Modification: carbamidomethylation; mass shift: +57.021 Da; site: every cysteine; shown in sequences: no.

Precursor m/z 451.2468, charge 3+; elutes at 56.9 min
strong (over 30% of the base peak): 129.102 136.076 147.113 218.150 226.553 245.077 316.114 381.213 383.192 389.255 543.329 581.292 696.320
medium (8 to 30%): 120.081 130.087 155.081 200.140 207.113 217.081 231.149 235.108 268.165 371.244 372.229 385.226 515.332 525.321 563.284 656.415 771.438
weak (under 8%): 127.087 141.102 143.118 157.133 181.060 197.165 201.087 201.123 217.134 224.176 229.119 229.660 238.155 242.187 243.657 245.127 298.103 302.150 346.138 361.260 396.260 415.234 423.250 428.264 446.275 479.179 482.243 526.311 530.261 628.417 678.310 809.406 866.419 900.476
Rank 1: KLFPGLDEAYAK 99%
Modified residues: none; Precursor mass error: +0.2 ppm; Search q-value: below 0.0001; Protein: Carbohydrate ABC transporter substrate-binding protein, CUT1 family (Ferpe_0815, H9UBN8); Position in protein: 346-357; Taxon: Fervidobacterium pennivorans
Assigned peaks: y1 = 147.113, y2 = 218.150, y3 = 381.213, y5 = 581.292, y6 = 696.320, y7 = 809.406, y8 = 866.419, y9++ = 482.243, b2 = 242.187, b3 = 389.255, b4++ = 243.657, b5 = 543.329, b6 = 656.415, b7 = 771.438, b8 = 900.476, y1-H2O = 129.102, y1-NH3 = 130.087, y2-H2O = 200.140, y2-NH3 = 201.123, y5-H2O = 563.284, y6-H2O = 678.310, b2-H2O = 224.176, b3-H2O = 371.244, b3-NH3 = 372.229, b5-H2O = 525.321, a3 = 361.260, a5 = 515.332, a6 = 628.417, int PG-CO = 127.087, int PG = 155.081, int EA = 201.087, int AY-CO = 207.113, int DE-CO = 217.081, int FP-CO = 217.134, int LD = 229.119, int AY = 235.108, int DE = 245.077, int FP = 245.127, int PGL = 268.165, int DEA-H2O = 298.103, int FPG = 302.150, int DEA = 316.114, int PGLD = 383.192, int LFPG = 415.234, int DEAY = 479.179, imm. F = 120.081, imm. Y = 136.076

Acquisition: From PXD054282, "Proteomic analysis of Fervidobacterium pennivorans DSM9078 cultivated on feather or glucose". The sample was prepared from Fervidobacterium pennivorans DSM 9078. The proteins underwent trypsin digestion. Spectra were acquired on Orbitrap Exploris 480.